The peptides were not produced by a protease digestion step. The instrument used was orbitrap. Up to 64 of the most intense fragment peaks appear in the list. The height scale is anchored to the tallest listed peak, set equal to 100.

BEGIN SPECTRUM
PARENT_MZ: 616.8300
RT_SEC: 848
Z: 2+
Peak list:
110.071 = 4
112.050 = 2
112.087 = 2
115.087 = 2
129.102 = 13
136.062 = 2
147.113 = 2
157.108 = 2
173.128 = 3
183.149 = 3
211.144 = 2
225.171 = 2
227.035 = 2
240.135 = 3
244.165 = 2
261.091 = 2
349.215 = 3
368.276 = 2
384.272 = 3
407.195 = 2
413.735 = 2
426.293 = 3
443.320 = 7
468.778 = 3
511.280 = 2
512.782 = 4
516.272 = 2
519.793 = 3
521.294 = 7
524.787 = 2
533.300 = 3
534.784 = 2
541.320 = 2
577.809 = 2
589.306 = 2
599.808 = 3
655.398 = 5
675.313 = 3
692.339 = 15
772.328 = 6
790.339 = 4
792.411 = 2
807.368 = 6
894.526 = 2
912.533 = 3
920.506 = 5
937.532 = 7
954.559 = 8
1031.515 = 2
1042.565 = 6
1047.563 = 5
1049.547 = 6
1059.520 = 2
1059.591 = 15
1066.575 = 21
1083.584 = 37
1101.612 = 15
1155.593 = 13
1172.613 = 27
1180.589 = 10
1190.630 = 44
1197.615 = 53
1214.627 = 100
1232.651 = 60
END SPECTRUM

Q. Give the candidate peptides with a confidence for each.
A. {"RLRDREKEM": 0.99}

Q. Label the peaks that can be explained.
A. 407.195 (y3); 692.339 (y5); 807.368 (y6); 426.293 (b3); 541.320 (b4); 349.215 (b5^2+); 413.735 (b6^2+); 954.559 (b7); 261.091 (y2-H2O); 675.313 (y5-NH3); 790.339 (y6-NH3); 1059.520 (y8-NH3); 937.532 (b7-NH3); 468.778 (b7-H2O^2+); 1066.575 (b8-NH3); 533.300 (b8-H2O^2+); 1232.651 (p); 112.087 (imm R-NH3)

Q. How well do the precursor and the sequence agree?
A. Expected m/z 616.8300; deviation -0.1 ppm.

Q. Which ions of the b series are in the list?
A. b3, b4, b5, b6 and b7.